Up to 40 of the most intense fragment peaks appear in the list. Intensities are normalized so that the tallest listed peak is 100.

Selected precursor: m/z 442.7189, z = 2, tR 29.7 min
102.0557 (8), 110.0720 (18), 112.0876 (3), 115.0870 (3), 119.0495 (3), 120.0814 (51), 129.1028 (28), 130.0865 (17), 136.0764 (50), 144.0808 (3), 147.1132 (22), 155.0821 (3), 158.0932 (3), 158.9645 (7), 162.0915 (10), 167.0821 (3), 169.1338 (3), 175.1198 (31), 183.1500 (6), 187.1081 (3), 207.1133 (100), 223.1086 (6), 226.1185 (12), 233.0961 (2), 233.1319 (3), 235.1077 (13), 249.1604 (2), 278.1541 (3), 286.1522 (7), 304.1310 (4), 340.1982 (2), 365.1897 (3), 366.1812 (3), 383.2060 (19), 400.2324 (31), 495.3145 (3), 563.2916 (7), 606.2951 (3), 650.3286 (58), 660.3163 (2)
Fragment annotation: 175.1198 [y(1)]; 400.2324 [y(3)]; 563.2916 [y(4)]; 650.3286 [y(5)]; 235.1077 [b(2)]; 158.0932 [y(1)-NH3]; 286.1522 [y(2)-NH3]; 383.2060 [y(3)-NH3]; 304.1310 [b(3)-H2O]; 207.1133 [a(2)]; 226.1185 [internal PQ]; 112.0876 [immonium R-NH3]; 120.0814 [immonium F]; 136.0764 [immonium Y]
Potential peptides: {"SFSYPQR": "95%"}
Modified residues: none
Theoretical neutral mass: 883.4188 Da
Precursor error: +5.0 ppm
Cleavages seen: 4 of 6
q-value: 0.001
Protein: Lipoprotein signal peptidase (lspA, A0AAE6IWE1)
Position in protein: 97-103
Precursor neutral mass: 883.423 Da
Stretches of unproven order: S1-F2, P5-Q6

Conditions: Experimental condition: material: cell pellet. The protein sample was treated with trypsin for digestion. Acquisition was done on Q Exactive.